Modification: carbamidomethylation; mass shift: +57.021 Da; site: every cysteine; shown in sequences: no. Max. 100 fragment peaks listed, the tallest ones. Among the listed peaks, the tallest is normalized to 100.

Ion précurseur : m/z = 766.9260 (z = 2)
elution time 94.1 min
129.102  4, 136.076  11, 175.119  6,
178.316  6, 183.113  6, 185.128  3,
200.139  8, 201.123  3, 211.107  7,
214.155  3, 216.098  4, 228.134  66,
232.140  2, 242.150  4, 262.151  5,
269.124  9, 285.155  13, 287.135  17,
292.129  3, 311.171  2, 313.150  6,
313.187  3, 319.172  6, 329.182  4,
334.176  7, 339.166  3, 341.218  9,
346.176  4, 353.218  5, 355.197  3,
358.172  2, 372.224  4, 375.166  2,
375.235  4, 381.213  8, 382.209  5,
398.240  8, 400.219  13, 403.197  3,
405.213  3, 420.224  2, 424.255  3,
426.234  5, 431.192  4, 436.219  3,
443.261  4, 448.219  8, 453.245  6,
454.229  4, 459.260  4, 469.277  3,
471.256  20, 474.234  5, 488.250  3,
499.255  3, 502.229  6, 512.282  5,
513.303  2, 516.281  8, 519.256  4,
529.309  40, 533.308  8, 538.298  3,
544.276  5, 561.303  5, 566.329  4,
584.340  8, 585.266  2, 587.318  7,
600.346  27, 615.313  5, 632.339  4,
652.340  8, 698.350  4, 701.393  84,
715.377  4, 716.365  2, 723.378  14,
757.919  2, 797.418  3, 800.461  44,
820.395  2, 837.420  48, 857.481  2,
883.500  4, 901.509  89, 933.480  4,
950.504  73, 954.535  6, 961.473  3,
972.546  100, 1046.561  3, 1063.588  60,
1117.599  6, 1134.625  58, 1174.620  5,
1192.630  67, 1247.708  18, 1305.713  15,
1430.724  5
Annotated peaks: y1 +R at 175.119, y2 +G at 232.140, y3 +S at 319.172, y5 +PI at 529.309, y6 +A at 600.346, y7 +T at 701.393, y8 +V at 800.461, y9 +T at 901.509, y10 +A at 972.546, y12 +GY at 1192.630, y13 +L at 1305.713, b2 +LN at 228.134, b3 +L at 341.218, b4 +G at 398.240, b5 +Y at 561.303, b6 +A at 632.339, y5-NH3 at 512.282, y9-H2O at 883.500, y10-H2O at 954.535, y11-H2O at 1117.599, y12-H2O at 1174.620, b2-NH3 at 211.107, b4-NH3 at 381.213, b5-NH3 at 544.276, b6-NH3 at 615.313, b7-H2O at 715.377, b7-NH3 at 716.365, a2 at 200.139, a5 at 533.308, precursor-H2O^2 at 757.919, internal TV-H2O at 183.113, internal TV at 201.123, internal NLG at 285.155, internal GYA at 292.129, internal LGY at 334.176, internal PISG at 355.197, internal LGYA at 405.213, internal NLGY at 448.219, immonium Y at 136.076
Peptide call: LNLGYATVTAPISGR
Chance of being right: 0.99
Modified residues: none
Precursor error: +1.0 ppm
Share of listed intensity explained: 57%
Cleavages seen: 12 of 14
Precursor neutral mass: 1531.837 Da
Order not fixed by the main ion series: L1-N2, P11-I12
Likely also present: ASQLAILNANYISR [z=2] - y2 at 262.151, b3 at 287.135, y3 at 375.235, b4 at 400.219, b5 at 471.256, y4 at 538.298, b6 at 584.340, y5 at 652.340, y6 at 723.378, y7 at 837.420, y8 at 950.504, y9 at 1063.588, y10 at 1134.625, y11 at 1247.708

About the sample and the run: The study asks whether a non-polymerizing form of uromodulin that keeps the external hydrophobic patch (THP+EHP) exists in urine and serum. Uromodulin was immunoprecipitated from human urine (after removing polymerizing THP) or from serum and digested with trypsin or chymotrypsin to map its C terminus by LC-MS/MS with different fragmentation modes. Conditions of this sample: organism: Homo sapiens; method: Orbitrap Fusion Lumos, trypsin digest, EThcD. The digest was prepared with trypsin. Acquired with HCD fragmentation.